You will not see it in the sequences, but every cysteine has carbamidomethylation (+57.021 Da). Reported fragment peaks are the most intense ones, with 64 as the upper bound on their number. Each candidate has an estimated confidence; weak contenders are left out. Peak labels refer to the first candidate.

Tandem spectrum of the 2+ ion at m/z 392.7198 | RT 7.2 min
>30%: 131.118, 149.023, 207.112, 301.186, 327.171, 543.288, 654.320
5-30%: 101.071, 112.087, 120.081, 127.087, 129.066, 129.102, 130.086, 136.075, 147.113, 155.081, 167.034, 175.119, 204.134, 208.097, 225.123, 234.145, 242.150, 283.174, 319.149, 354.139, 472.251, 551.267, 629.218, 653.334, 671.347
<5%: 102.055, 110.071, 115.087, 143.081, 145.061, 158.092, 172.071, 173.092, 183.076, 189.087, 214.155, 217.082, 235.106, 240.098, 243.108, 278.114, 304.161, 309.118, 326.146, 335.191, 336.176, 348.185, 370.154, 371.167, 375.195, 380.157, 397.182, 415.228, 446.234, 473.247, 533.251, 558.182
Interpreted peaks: 147.113: y1 +K, 204.134: y2 +G, 301.186: y3 +P, 415.228: y4 +N, 472.251: y5 +G, 543.288: y6 +A, 671.347: y7 +Q, 336.176: y7^2, 242.150: b2 +IQ, 129.102: y1-H2O, 130.086: y1-NH3, 283.174: y3-H2O, 654.320: y7-NH3, 225.123: b2-NH3, 214.155: a2, 127.087: int(PG-CO), 129.066: int(AG), 155.081: int(PG), 172.071: int(GN), 243.108: int(AGN), 326.146: int(GNPG), 371.167: int(QAGN), 101.071: imm Q
ID: IQAGNPGK (0.99)
Bond coverage: 7 of 7
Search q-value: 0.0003
Protein: Prefoldin subunit 6 (Mp_3g06090, A0AAF6AXX0)
Measured neutral mass: 783.425 Da
Residues the ladder does not order: none

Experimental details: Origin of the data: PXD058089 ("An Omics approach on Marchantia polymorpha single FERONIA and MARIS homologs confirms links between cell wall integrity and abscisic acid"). In terms of species, the sample is from Marchantia polymorpha. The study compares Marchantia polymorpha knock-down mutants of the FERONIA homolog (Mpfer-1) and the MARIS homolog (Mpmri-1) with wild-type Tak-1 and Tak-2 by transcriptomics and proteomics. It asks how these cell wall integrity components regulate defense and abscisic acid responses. Sample details: run type: fraction series; material: thallus with rhizoids; pooled conditions: Tak-1, Tak-2, Mpfer-1, Mpmri-1; extract: strong cation exchange fractionation; fraction: SCX fraction 5. Proteins were proteolysed with trypsin. Instrument: Q Exactive Plus, HCD.